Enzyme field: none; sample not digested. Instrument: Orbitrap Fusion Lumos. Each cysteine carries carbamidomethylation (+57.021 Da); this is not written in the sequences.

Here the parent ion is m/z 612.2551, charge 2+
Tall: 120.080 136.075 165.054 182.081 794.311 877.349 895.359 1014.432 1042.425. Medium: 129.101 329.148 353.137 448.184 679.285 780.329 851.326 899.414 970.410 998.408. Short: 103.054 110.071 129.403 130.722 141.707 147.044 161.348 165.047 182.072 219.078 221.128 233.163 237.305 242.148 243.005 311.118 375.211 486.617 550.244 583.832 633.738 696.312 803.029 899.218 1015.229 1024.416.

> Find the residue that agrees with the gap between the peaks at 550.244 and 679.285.
Subtraction gives 129.041, which matches the residue mass of glutamate (E) (129.043).

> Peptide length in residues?
9 residues long.

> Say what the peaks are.
182.08 = y1; 329.15 = y2; 550.24 = b4; 679.29 = b5; 794.31 = b6; 895.36 = b7; 448.18 = b7^2+; 1042.43 = b8; 877.35 = b7-H2O; 1024.42 = b8-H2O; 219.08 = a2; 1014.43 = a8; 120.08 = imm F; 136.08 = imm Y

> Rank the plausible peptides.
DMRFEDTFY, 99%

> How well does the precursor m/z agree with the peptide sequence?
Calculated m/z 612.2555 implies an error of -0.7 ppm.

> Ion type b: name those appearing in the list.
b4, b5, b6, b7 and b8.

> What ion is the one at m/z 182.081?
What appears at m/z 182.081 is y1, namely the last residue (Y), charge 1+.